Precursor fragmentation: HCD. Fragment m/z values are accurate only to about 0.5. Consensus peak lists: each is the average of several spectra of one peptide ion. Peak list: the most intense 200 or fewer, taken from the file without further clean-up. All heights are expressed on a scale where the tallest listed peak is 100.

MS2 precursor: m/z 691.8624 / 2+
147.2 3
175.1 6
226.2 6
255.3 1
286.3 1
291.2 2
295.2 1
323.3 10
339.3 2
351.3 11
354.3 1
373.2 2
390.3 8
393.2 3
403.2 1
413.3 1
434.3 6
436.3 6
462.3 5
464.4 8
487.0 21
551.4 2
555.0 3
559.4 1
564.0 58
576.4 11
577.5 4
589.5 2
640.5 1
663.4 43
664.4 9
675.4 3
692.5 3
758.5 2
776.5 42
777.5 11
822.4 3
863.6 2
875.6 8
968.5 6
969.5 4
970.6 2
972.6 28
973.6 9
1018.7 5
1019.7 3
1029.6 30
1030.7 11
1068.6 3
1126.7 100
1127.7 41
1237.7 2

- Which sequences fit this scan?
  GAQPGPVLSWSQR, probability 0.99

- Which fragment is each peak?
  175.1,y1
354.3,b4
390.3,y3
393.2,b5-H2O
487.0,y8^2
555.0,y10-H2O^2
564.0,y10^2
576.4,y4
577.5,y4 13C
663.4,y5
664.4,y5 13C
758.5,y6-H2O
776.5,y6
777.5,y6 13C
875.6,y7
972.6,y8
973.6,y8 13C
1029.6,y9
1030.7,y9 13C
1126.7,y10
1127.7,y10 13C

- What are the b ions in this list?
  b4.

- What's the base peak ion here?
  Assignment for m/z 1126.7: y10, i.e. the last 10 residues (PGPVLSWSQR), charge 1+.